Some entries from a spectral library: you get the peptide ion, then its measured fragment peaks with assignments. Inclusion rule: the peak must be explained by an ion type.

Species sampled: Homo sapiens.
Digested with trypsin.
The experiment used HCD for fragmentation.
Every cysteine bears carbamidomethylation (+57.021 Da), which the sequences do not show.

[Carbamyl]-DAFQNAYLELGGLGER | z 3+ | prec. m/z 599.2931
[
101.071 [72] "immonium Q";
102.055 [154] "immonium E";
120.081 [756] "immonium F";
131.045 [85] "a1+";
136.076 [347] "immonium Y";
159.040 [141] "b1+";
175.119 [248] "y1+";
215.139 [102] "LE-CO internal";
230.077 [242] "b2+";
243.134 [143] "LE internal";
276.134 [87] "FQ internal";
304.164 [91] "y2+";
314.146 [64] "QNA internal";
349.151 [106] "a3+";
361.183 [233] "y3+";
377.147 [79] "b3+";
474.267 [69] "y4+";
531.289 [295] "y5+";
588.310 [1000] "y6+";
690.281 [325] "b6+";
701.394 [400] "y7+";
830.437 [269] "y8+";
943.521 [169] "y9+";
1106.582 [83] "y10+"
]
How sure: 99%

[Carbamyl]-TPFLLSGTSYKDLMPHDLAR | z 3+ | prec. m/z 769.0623
[
120.081 [320] "immonium F";
136.075 [107] "immonium Y";
173.128 [205] "LS-CO internal";
175.119 [96] "y1+";
201.123 [92] "LS internal";
217.133 [435] "PF-CO internal";
224.103 [182] "b2-H2O+";
245.128 [497] "PF internal";
346.176 [107] "y6-NH3++";
354.693 [300] "y6++";
358.212 [418] "PFL internal";
359.239 [125] "y3+";
389.181 [219] "b3+";
471.295 [92] "PFLL internal";
474.269 [93] "y4+";
502.265 [122] "b4+";
708.378 [1000] "y6+";
721.041 [345] "y19+++";
721.375 [589] "y19+++ isotope";
802.396 [225] "y14++";
802.896 [279] "y14++ isotope";
839.417 [231] "y7+";
845.913 [651] "y15++";
902.457 [530] "y16++";
952.505 [149] "y8+";
958.999 [319] "y17++";
959.499 [565] "y17++ isotope";
1032.534 [173] "y18++";
1033.033 [289] "y18++ isotope";
1067.530 [245] "y9+";
1195.628 [86] "y10+"
]
How sure: 99%

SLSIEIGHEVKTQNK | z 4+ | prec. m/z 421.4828
[
102.055 [18] "immonium E";
110.072 [139] "immonium H";
129.102 [209] "y1-H2O+";
130.087 [45] "y1-NH3+";
147.113 [45] "y1+";
167.093 [28] "GH-CO internal";
173.129 [1000] "a2+";
195.088 [67] "GH internal";
201.123 [102] "b2+";
230.114 [18] "TQ internal";
261.156 [50] "y2+";
267.109 [18] "HE internal";
324.129 [39] "GHE internal";
437.213 [25] "EIGH internal";
490.261 [50] "y4+";
492.268 [37] "y8++";
520.779 [54] "y9++";
577.317 [33] "y10++";
618.354 [42] "y5+";
632.835 [39] "y11-H2O++";
641.843 [30] "y11++";
717.429 [35] "y6+";
829.449 [16] "y7-NH3+";
846.468 [47] "y7+";
1040.547 [20] "y9+"
]
How sure: 99%

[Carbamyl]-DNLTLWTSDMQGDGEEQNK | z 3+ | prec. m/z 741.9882
[
101.071 [196] "immonium Q";
104.053 [300] "immonium M";
129.102 [443] "y1-H2O+";
130.086 [177] "y1-NH3+";
147.113 [265] "y1+";
159.040 [241] "b1+";
159.092 [558] "immonium W";
187.144 [204] "LT-CO internal";
215.139 [201] "LT internal";
230.077 [276] "GDG internal";
261.157 [283] "y2+";
273.083 [750] "b2+";
304.112 [129] "TSD internal";
358.172 [234] "a3+";
386.166 [320] "b3+";
469.204 [692] "b4-H2O+";
487.215 [263] "b4+";
518.259 [218] "y4+";
582.289 [432] "b5-H2O+";
704.318 [454] "y6+";
819.346 [178] "y7+";
876.369 [1000] "y8+";
987.400 [280] "y9-NH3+";
1004.424 [141] "y9+";
1135.466 [135] "y10+";
1337.520 [176] "y12+"
]
How sure: 99%